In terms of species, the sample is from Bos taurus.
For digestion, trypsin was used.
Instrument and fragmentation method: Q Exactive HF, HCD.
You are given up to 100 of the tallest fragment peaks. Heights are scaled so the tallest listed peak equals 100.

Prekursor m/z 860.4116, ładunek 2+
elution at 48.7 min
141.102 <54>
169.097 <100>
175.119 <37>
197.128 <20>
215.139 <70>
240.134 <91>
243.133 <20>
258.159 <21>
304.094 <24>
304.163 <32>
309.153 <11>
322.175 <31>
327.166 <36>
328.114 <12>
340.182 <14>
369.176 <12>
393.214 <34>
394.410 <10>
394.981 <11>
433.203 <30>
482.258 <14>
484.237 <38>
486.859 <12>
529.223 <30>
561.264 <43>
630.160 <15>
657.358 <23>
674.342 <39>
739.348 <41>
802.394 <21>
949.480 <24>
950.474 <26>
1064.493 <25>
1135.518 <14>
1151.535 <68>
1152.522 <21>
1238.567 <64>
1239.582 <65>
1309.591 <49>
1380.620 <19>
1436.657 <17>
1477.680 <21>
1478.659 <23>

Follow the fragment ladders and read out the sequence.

For the precursor at m/z 860.4116 in charge state 2+, the neutral mass is 1718.809 Da.

Start at 19.018 (water plus a proton) and follow the y series from the C-terminus:
y1 175.119: +156.101 = R
y2 304.163: +129.044 = E
y3 433.203: +129.040 = E
y4 561.264: +128.061 = Q
y5 674.342: +113.078 = L/I
y6 802.394: +128.052 = Q
y7 949.480: +147.086 = F
y8 1064.493: +115.013 = D
y9 1151.535: +87.042 = S
y10 1238.567: +87.032 = S
y11 1309.591: +71.024 = A
y12 1380.620: +71.029 = A
y13 1477.680: +97.060 = P
Gap from the last y ion to MH+: 242.14 = possibly E + L/I, or K + N (order not shown)

Series: b; read from: N-terminus; start: a proton (1.007):
b2 243.133: +242.126 = possibly E + L/I, or K + N (order not shown)
b3 340.182: +97.049 = P
b5 482.258: +142.076 = tentatively A + A

Putting the steps together: [242.126]PAASSDFQLQEER. This is not a full sequence. L stands for leucine or isoleucine, which have the same mass.

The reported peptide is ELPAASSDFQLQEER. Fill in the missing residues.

Gap 242.126 -> EL (242.127)
Whole peptide: calculated 1718.811 Da, measured 1718.809.

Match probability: 0.99
Peak assignments: [(169.10, "int. PA"), (240.13, "int. PAA"), (215.14, "a2"), (1151.54, "y9"), (1238.57, "y10"), (141.10, "int. PA-28"), (1309.59, "y11"), (561.26, "y4"), (739.35, "y13(2+)"), (674.34, "y5"), (175.12, "y1"), (327.17, "int. PAAS"), (393.21, "b4-18"), (304.16, "y2"), (322.18, "b3-18"), (529.22, "int. PAASSD"), (433.20, "y3"), (1064.49, "y8"), (949.48, "y7"), (1477.68, "y13"), (802.39, "y6"), (243.13, "b2"), (1380.62, "y12"), (340.18, "b3"), (482.26, "b5")]